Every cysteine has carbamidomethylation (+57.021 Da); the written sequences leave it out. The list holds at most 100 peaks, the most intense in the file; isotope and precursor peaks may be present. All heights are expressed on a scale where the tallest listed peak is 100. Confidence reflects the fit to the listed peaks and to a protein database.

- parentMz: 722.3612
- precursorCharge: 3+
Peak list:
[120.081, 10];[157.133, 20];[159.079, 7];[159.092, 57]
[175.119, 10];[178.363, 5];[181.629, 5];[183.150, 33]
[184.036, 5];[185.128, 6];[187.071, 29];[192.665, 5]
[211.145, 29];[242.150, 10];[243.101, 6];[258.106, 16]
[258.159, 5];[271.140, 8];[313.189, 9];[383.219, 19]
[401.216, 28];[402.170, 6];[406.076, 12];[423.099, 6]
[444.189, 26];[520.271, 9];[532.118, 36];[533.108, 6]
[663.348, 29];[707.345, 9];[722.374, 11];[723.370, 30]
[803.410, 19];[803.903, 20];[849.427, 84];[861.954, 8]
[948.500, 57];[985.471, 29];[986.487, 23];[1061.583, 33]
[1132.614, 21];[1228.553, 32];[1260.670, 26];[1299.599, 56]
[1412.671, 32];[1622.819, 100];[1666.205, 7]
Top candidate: DAAWVPILANEGFNFHHAR (99%)
Mass error: +0.7 ppm
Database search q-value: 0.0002
From protein: Nudix hydrolase 8-like (LOC113492174, A0A7E5VAM1)
Protein's organism: Trichoplusia ni
Observed mass: 2164.062 Da
Peak assignments: 175.119: y1, 383.219: y3, 520.271: y4, 985.471: y8, 1228.553: y10, 1299.599: y11, 1412.671: y12, 1622.819: y14, 187.071: b2, 258.106: b3, 444.189: b4, 803.410: y14-17^2+, 159.079: a2, 157.133: int. LA-28, 183.150: int. PI-28, 185.128: int. LA, 211.145: int. PI, 120.081: F immonium, 159.092: W immonium

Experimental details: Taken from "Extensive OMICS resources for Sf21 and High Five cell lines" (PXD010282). Species listed for the study: Spodoptera frugiperda and Trichoplusia ni. Experimental condition: strain: High Five; material: cells; extract: tryptic peptides, high pH reversed-phase prefractionated; method: MaxQuant Andromeda peak list, HCD FTMS. Proteolytic enzyme: trypsin. Charge deconvolution was applied to those fragments whose charge was readable.